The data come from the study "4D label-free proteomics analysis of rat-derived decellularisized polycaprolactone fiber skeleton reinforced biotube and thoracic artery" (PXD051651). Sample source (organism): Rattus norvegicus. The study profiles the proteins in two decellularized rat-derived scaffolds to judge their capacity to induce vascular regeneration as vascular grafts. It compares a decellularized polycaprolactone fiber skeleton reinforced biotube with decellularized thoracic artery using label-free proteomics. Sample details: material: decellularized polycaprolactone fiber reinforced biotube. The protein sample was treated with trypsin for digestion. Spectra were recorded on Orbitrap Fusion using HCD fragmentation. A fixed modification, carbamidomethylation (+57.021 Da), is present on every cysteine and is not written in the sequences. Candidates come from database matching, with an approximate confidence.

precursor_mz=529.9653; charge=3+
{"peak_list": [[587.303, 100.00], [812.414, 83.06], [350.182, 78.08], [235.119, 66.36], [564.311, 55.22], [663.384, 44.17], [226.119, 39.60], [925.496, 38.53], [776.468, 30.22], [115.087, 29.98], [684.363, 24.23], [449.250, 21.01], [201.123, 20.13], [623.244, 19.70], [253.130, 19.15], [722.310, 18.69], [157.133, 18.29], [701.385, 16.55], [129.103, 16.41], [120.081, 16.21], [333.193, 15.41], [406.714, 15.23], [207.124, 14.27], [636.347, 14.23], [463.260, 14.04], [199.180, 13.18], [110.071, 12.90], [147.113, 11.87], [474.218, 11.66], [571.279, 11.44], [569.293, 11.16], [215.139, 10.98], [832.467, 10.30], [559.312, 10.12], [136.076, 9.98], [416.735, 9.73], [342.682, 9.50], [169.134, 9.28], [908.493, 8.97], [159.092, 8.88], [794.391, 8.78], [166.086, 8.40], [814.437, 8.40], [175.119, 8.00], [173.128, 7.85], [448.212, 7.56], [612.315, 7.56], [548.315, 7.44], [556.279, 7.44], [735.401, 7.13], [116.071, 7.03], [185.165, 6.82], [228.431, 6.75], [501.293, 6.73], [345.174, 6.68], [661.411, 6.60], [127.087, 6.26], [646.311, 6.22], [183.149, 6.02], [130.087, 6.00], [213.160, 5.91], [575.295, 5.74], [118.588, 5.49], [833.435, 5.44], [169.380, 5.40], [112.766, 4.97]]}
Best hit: KTDELPQLVTLPHP
Confidence in the match: 0.99
Explained intensity: 65% | Bonds covered: 11 of 13 | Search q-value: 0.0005 | Species: Rattus norvegicus | Measured neutral mass: 1586.874 Da | Peptide ends: one end was not made by the enzyme | Order not fixed by the main ion series: K1-D3
Fragment matches:
m/z 110.071: H immonium
m/z 116.071: y1
m/z 173.128: VT-28 internal
m/z 185.165: LV-28 internal
m/z 201.123: VT internal
m/z 213.160: LV internal
m/z 215.139: TL internal
m/z 226.119: PQ internal
m/z 235.119: y2-18
m/z 253.130: y2
m/z 342.682: b6^2+
m/z 345.174: b3
m/z 350.182: y3
m/z 406.714: b7^2+
m/z 449.250: TLPH internal
m/z 463.260: y4
m/z 474.218: b4
m/z 501.293: y9^2+
m/z 559.312: a5
m/z 564.311: y5
m/z 569.293: b5-18
m/z 587.303: b5
m/z 663.384: y6
m/z 684.363: b6
m/z 776.468: y7
m/z 812.414: b7
m/z 925.496: b8